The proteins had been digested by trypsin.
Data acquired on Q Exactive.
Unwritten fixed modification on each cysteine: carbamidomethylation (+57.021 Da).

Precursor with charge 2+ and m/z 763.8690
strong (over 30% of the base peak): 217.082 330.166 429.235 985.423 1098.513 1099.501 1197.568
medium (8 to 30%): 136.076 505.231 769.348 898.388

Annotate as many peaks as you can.
y5 505.231; y7 769.348; y8 898.388; y9 985.423; y10 1098.513; y11 1197.568; b2 217.082; b3 330.166; b4 429.235; imm(Y) 136.076

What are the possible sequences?
TDIVLSETYGEGSR, secure, 99%

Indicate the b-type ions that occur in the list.
b2, b3 and b4.

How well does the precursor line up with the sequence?
Calculated m/z: 763.8703; error: -1.7 ppm.

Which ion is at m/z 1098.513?
The ion at m/z 1098.513 is y10, corresponding to the last 10 residues (LSETYGEGSR), charge 1+.